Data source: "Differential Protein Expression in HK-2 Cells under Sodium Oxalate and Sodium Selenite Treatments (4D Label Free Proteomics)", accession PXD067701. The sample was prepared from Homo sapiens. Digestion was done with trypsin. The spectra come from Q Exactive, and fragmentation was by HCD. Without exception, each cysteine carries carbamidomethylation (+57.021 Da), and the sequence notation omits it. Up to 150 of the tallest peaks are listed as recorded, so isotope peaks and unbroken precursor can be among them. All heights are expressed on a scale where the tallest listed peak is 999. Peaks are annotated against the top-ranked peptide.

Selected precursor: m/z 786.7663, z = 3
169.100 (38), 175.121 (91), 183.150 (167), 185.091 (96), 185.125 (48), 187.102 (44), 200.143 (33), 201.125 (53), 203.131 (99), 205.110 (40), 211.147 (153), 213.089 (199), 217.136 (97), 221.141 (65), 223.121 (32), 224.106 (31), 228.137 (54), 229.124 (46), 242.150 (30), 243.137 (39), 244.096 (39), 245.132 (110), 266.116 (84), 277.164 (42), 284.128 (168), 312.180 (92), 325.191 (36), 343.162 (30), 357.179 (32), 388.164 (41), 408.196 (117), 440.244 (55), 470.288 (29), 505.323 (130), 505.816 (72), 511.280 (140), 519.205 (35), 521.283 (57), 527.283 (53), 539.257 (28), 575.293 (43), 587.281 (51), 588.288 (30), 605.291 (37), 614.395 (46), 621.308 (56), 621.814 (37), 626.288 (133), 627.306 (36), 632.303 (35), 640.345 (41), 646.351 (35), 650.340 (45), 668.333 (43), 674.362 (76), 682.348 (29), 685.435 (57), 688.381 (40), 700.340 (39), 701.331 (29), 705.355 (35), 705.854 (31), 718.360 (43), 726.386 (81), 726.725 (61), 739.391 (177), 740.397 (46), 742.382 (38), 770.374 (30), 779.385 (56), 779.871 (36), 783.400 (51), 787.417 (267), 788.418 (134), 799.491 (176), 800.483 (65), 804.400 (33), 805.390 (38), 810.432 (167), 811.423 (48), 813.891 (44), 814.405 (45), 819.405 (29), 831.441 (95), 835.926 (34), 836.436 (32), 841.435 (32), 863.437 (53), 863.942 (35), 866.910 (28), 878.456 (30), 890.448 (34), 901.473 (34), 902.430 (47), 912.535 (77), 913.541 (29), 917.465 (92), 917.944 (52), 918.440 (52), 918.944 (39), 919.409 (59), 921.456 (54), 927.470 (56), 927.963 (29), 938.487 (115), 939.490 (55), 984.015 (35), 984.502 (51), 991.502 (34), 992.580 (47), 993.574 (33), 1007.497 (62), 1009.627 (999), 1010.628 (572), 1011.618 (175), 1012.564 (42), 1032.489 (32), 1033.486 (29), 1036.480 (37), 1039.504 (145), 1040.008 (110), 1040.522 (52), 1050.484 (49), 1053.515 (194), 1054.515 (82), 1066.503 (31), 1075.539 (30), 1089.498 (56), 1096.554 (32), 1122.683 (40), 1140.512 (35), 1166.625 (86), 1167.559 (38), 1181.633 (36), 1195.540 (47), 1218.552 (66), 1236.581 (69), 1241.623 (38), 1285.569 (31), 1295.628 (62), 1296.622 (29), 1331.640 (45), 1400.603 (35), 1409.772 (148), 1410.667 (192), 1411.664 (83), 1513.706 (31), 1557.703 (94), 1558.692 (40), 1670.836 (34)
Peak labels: 175.121: y1 +R; 614.395: y5; 685.435: y6 +A; 799.491: y7 +N; 1009.627: y9 +PL; 505.323: y9^2+; 1122.683: y10 +L; 201.125: b2 +LS; 605.291: b6; 718.360: b7 +L; 1050.484: b10 +MSN; 1236.581: b11 +W; 992.580: y9-NH3; 587.281: b6-H2O; 700.340: b7-H2O; 1032.489: b10-H2O; 1218.552: b11-H2O; 1331.640: b12-H2O; 325.191: internal PLN; 388.164: internal SNW; 519.205: internal MSNW; 588.288: b6-H2O M+1; 1010.628: y9 M+1; 1033.486: b10-H2O M+1
Candidate: LSSDTTLMSNWLPLNANVLLR (confidence 0.90)
Formula: C104H172N28O32S
Theoretical neutral mass: 2357.2413 Da
Error: +15.1 ppm
Bonds covered: 10 of 20
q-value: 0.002
Source protein: Antigen peptide transporter 2 (TAP2, Q03519)
Protein positions: 253-273
Measured neutral mass: 2357.277 Da
Stretches of unproven order: L1-S2, S3-T6, M8-N10, P13-L14, N17-L20